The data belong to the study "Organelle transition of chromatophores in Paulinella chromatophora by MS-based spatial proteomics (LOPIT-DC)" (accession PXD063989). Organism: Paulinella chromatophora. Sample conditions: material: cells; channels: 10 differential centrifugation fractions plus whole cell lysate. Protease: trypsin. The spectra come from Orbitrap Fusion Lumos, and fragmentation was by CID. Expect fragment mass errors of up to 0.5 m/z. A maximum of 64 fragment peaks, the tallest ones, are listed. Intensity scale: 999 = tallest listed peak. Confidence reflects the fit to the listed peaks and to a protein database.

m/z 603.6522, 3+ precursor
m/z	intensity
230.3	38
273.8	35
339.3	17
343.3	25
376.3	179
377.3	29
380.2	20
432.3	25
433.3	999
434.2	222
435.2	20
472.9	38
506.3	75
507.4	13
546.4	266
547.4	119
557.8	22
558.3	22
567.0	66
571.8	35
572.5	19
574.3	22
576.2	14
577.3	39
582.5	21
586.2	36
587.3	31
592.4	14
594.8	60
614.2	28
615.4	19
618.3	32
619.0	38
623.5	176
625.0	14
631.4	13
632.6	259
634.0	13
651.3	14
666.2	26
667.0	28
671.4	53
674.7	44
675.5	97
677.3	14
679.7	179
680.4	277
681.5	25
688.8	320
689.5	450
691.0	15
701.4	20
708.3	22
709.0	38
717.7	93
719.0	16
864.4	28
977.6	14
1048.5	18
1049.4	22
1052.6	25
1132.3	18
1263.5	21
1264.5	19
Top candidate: TNSHLLTYDSMLGK(tmt) (50%); or none of these (50%)
Measured neutral mass: 1807.935 Da
Ions assigned:
- 273.8: y3^2+
- 376.3: y1
- 377.3: y1 M+1
- 433.3: y2
- 434.2: y2 M+1
- 546.4: y3
- 547.4: y3 M+1
- 557.8: b10-H2O^2+
- 567.0: b10^2+
- 623.5: b11-H2O^2+
- 632.6: b11^2+
- 666.2: b6
- 679.7: b12-H2O^2+
- 688.8: b12^2+
- 708.3: b13-H2O^2+
- 717.7: b13^2+
- 1263.5: b11
- 1264.5: b11 M+1